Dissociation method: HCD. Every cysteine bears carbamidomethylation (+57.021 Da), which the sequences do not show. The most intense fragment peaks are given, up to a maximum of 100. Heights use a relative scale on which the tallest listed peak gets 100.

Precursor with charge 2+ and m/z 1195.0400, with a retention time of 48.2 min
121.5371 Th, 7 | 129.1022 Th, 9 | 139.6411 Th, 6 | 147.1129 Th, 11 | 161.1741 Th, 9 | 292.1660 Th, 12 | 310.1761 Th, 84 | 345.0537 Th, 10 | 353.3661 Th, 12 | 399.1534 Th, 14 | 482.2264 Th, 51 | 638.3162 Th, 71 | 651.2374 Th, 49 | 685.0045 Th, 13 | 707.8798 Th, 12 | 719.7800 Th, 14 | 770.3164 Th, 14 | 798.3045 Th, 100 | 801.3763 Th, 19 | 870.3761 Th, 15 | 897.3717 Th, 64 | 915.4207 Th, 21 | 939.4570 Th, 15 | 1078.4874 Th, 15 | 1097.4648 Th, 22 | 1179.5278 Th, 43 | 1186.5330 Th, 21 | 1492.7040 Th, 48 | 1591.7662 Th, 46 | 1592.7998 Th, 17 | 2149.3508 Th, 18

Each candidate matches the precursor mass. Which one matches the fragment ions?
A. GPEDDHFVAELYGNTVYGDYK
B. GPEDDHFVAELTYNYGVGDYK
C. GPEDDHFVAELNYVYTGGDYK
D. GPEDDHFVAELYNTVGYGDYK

B. The matched b and y ions number 11 for A, 15 for B, 11 for C and 12 for D.

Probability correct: 0.99
Marked peaks: 147.1129 (y1), 310.1761 (y2), 482.2264 (y4), 638.3162 (y6), 801.3763 (y7), 915.4207 (y8), 1078.4874 (y9), 1179.5278 (y10), 1492.7040 (y13), 1591.7662 (y14), 399.1534 (b4), 651.2374 (b6), 798.3045 (b7), 897.3717 (b8), 1097.4648 (b10), 129.1022 (y1-H2O), 292.1660 (y2-H2O), 770.3164 (a7), 1186.5330 (precursor-NH3 2+)